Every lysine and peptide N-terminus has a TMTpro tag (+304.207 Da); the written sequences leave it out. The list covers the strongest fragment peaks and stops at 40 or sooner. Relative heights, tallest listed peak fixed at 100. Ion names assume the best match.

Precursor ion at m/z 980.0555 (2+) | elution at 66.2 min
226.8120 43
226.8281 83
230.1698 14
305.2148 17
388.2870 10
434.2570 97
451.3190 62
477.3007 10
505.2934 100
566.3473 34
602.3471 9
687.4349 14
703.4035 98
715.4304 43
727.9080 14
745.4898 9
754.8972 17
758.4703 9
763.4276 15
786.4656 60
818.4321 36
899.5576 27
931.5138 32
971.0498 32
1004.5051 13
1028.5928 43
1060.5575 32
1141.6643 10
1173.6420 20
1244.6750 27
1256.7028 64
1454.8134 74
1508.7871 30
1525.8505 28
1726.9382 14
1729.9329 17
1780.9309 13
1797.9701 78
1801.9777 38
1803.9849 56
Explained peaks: 451.3190 is y1 +K; 566.3473 is y2 +D; 703.4035 is y3 +H; 818.4321 is y4 +D; 931.5138 is y5 +L; 1060.5575 is y6 +E; 1173.6420 is y7 +I; 1244.6750 is y8 +A; 1454.8134 is y10 +PL; 727.9080 is y10²⁺; 1525.8505 is y11 +A; 763.4276 is y11²⁺; 434.2570 is b1 +E; 505.2934 is b2 +A; 602.3471 is b3 +P; 715.4304 is b4 +L; 786.4656 is b5 +A; 899.5576 is b6 +I; 1028.5928 is b7 +E; 1256.7028 is b9 +LD; 1508.7871 is b11 +HD; 754.8972 is b11²⁺; 477.3007 is a2; 687.4349 is a4; 758.4703 is a5; 971.0498 is prec-H2O²⁺; 305.2148 is whole tag
Candidates:
#1 EAPLAIELDHDK (prob. 99%)
PTMs: only the fixed ones
Calculated mass: 1958.0970 Da
Mass error: -0.3 ppm
Observed mass: 1958.096 Da
Stretches of unproven order: none

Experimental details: Digestion of the proteins employed trypsin. Which instrument? Orbitrap Fusion Lumos.